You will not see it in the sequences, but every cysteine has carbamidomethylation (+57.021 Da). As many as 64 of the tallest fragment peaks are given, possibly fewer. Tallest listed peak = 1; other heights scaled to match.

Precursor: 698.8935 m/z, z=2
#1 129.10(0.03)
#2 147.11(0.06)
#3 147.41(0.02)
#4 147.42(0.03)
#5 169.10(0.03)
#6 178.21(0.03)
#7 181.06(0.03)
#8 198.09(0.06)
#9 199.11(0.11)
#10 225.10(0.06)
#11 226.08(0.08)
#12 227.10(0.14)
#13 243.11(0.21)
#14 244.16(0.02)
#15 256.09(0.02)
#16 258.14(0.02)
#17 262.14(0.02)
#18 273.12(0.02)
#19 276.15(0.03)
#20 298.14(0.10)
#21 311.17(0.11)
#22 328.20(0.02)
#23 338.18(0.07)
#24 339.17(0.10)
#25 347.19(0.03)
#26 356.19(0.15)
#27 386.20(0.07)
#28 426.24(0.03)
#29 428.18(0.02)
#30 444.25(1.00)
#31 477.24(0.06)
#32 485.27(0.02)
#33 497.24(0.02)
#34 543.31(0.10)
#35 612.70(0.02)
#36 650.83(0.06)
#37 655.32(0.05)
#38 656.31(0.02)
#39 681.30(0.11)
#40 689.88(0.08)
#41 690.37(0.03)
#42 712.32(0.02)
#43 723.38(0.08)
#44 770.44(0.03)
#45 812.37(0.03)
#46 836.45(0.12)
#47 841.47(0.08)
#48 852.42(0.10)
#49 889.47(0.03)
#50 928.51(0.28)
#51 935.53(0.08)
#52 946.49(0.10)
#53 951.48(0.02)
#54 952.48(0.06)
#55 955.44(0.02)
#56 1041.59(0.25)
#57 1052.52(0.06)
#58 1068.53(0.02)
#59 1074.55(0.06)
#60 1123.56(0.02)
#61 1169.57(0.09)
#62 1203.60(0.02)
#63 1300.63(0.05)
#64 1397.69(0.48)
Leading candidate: QNILSANLVPAEK
Confidence in the match: firm
Chemical formula: C61H105N17O20; Calculated mass: 1395.7722 Da; Mass error: +0.2 ppm; Intensity explained: 60%; Bonds covered: 10 of 12; Stretches of unproven order: Q1-N2, N7-L8
Peaks accounted for:
444.25 y4
928.51 y9
1041.59 y10
243.11 b2
356.19 b3
836.45 b8-H2O
543.31 y5
339.17 b3-NH3
298.14 int PAE
935.53 b9-H2O
226.08 b2-NH3
723.38 b7-H2O
689.88 p-H2O^2
841.47 y8
338.18 b3-H2O
386.20 int LSAN
225.10 b2-H2O
147.11 y1
129.10 y1-H2O
276.15 y2
770.44 y7
347.19 y3
690.37 p-NH3^2
169.10 int PA
426.24 y4-H2O
273.12 int SAN
328.20 a3
258.14 y2-H2O

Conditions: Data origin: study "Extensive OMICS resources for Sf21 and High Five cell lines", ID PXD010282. Species listed for the study: Spodoptera frugiperda and Trichoplusia ni. Sample details: strain: High Five; material: cells; extract: tryptic peptides, high pH reversed-phase prefractionated; method: MaxQuant Andromeda peak list, HCD FTMS. Protein cleavage by trypsin. The peak lists were processed by MaxQuant, which moves fragments of known charge to their 1+ m/z.